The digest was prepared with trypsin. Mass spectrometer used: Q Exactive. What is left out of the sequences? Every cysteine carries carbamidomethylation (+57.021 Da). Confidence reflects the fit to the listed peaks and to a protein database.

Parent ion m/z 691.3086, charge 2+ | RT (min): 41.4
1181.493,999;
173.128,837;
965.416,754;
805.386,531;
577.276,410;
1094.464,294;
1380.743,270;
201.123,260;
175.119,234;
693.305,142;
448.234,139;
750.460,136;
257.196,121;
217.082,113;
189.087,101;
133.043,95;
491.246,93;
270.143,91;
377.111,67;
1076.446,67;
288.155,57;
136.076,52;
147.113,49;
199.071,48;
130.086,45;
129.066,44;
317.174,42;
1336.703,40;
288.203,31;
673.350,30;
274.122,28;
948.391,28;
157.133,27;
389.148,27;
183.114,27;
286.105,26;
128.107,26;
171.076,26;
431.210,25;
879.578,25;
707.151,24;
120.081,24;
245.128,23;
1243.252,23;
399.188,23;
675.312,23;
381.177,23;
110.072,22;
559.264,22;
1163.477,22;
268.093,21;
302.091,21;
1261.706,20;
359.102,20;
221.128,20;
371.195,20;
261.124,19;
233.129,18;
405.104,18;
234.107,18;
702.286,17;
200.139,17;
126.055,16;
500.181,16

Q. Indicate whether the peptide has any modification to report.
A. No modification to report.

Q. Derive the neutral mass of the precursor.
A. Neutral mass = 2 × (m/z − 1.00728) = 1380.603 Da.

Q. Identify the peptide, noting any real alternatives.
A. SLSECLDECLR (confident)

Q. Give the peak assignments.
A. y9 (1181.493); a2 (173.128); y7 (965.416); y6 (805.386); y4 (577.276); y8 (1094.464); b2 (201.123); y1 (175.119); y3 (448.234); int(SE) (217.082); int(SE-CO) (189.087); C(cam) immonium (133.043); b3-H2O (270.143); int(SEC) (377.111); y8-H2O (1076.446); b3 (288.155); int(SE-H2O) (199.071); y2 (288.203); int(CL) (274.122); y7-NH3 (948.391); int(CLD) (389.148); b2-H2O (183.114); y3-NH3 (431.210); b4-H2O (399.188); y4-H2O (559.264); y9-H2O (1163.477); int(SEC-H2O) (359.102); int(DEC) (405.104)

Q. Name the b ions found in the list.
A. b2 and b3.

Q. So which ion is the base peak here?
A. m/z 1181.493 represents y9, namely the last 9 residues (SECLDECLR), charge 1+.